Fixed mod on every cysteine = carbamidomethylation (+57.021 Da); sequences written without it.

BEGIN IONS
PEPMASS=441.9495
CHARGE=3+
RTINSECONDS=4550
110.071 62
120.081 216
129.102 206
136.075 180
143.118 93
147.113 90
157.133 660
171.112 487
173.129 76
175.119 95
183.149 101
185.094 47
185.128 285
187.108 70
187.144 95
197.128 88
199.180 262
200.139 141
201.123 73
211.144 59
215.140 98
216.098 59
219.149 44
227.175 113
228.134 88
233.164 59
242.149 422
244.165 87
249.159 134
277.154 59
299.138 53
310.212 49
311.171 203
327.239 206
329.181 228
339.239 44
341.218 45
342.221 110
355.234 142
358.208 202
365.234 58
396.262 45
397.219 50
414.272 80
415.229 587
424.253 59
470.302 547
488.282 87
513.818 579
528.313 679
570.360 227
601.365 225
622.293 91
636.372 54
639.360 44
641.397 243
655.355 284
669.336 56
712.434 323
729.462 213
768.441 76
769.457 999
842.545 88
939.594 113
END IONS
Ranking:
  ALISPLKLEALR: secure, 99%
Chemical formula: C61H110N16O16
Monoisotopic mass: 1322.8286 Da
Share of listed intensity explained: 30%
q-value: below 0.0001
Organism: Bacteroides intestinalis
Order not fixed by the main ion series: A1-L2, E9-L11
Interpreted peaks:
- 157.133: a2
- 175.119: y1
- 185.128: b2
- 339.239: int PLK
- 365.234: y6++
- 470.302: y8++
- 488.282: y4
- 513.818: y9++
- 570.360: y10++
- 601.365: y5
- 712.434: y6-NH3
- 729.462: y6
- 842.545: y7
- 939.594: y8

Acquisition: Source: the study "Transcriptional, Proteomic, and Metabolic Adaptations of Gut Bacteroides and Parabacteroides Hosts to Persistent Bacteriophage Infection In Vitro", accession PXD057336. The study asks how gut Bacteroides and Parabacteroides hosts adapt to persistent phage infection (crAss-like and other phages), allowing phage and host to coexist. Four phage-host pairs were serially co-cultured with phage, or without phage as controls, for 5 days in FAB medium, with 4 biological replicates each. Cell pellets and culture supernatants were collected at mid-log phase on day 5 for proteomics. Cleavage enzyme: trypsin. Fragmentation was carried out by HCD, with Orbitrap Exploris 480 as the instrument.